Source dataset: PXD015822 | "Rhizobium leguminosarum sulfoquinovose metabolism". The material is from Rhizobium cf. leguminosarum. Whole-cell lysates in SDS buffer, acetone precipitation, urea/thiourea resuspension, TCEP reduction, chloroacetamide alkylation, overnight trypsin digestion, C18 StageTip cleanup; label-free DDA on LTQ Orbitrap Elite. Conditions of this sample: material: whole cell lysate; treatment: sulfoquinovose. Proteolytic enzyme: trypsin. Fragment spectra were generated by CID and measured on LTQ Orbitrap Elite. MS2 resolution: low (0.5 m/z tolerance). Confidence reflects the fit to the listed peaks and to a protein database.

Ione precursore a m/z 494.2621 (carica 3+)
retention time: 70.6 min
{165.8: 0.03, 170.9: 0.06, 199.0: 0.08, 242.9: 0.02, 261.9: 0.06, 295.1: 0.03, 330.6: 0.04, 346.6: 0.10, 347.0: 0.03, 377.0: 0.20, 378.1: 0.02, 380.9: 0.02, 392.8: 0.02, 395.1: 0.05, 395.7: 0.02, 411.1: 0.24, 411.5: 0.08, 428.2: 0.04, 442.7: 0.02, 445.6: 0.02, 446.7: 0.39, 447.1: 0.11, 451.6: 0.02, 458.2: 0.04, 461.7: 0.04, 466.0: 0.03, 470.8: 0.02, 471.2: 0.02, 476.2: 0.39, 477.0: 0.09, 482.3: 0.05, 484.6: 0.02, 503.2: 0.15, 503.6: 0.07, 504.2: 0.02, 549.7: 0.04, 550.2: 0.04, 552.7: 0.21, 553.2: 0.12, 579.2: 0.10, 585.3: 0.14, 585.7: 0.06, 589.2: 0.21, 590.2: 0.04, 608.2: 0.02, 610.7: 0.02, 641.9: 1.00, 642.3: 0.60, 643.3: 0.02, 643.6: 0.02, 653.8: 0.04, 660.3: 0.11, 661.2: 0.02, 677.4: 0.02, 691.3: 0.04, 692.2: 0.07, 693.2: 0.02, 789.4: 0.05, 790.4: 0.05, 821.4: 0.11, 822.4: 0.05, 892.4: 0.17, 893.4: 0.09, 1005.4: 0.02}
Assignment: HAEAGLLEAIVDSR - 0.99
PTMs: none
Formula: C63H105N19O22
Calculated monoisotopic mass: 1479.7682 Da
Explained intensity: 60%
Bonds covered: 8 of 13
Residues the ladder does not order: H1-G5, D12-S13
Assigned peaks: y6-H2O+ at 642.3, b9++ at 446.7, y4+ at 476.2, b8++ at 411.1, b11++ at 552.7, y5+ at 589.2, y3+ at 377.0, b9+ at 892.4, b10++ at 503.2, b8+ at 821.4, y6+ at 660.3, b6+ at 579.2, b7++ at 346.6, b9+ M+1 at 893.4, y4+ M+1 at 477.0, b7+ at 692.2, y7++ at 395.1, b8+ M+1 at 822.4, y7+ at 789.4, y6++ at 330.6, y5+ M+1 at 590.2, b13++ at 653.8, y4-H2O+ at 458.2, b5+ at 466.0, y5++ at 295.1, y6+ M+1 at 661.2, y3+ M+1 at 378.1, b7+ M+1 at 693.2, b10+ at 1005.4